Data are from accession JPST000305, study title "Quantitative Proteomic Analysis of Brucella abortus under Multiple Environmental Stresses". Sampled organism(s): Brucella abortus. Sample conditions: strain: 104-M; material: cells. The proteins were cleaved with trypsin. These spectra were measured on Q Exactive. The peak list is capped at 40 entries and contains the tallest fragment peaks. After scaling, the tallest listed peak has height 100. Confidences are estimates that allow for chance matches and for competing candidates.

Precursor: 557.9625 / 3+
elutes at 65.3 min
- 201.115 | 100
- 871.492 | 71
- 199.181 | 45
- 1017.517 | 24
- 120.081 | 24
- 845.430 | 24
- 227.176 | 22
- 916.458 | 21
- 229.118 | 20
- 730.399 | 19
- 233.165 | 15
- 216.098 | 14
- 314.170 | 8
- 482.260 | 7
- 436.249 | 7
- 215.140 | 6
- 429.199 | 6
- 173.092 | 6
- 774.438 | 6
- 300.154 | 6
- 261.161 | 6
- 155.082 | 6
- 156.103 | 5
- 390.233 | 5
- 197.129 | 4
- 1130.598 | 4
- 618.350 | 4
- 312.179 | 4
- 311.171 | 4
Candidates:
#1 DIAEIITAN[+0.9840]GFTLHR	confident, 99%
Theoretical neutral mass: 1670.8628 Da
Intensity explained: 33%
Bonds covered: 9 of 14
Species: Brucella abortus
Precursor neutral mass: 1670.866 Da
Stretches of unproven order: D1-I2, G10-L13, H14-R15
Peak assignments: 120.081 -> immonium F; 229.118 -> b2+; 300.154 -> b3+; 312.179 -> y2+; 314.170 -> int(IAE); 429.199 -> b4+; 730.399 -> y6+; 845.430 -> y7+; 916.458 -> y8+; 1017.517 -> y9+; 1130.598 -> y10+